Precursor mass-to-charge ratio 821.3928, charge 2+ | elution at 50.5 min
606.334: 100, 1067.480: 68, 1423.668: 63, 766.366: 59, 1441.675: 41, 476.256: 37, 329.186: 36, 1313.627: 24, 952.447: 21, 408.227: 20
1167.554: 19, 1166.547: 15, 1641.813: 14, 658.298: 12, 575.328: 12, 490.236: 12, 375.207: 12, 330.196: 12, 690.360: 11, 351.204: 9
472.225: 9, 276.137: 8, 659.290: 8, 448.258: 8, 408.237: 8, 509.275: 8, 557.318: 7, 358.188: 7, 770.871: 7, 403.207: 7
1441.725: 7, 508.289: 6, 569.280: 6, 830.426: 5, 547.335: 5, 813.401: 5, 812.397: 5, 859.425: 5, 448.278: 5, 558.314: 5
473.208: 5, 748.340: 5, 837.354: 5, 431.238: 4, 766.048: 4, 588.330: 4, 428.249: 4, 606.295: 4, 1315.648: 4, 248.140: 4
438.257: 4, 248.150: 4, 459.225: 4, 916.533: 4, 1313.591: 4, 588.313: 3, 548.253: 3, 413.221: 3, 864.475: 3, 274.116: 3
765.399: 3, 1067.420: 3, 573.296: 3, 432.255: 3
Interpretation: unidentified

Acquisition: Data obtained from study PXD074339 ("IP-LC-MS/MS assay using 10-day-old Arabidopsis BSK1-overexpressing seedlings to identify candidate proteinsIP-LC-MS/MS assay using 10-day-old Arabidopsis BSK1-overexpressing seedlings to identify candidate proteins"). The sample was prepared from Arabidopsis thaliana. Sample details: material: seedlings; time: 10 days; extract: anti-GFP immunoprecipitation. Protein digestion was performed with trypsin. The instrument was timsTOF Pro, and the fragmentation method was CID.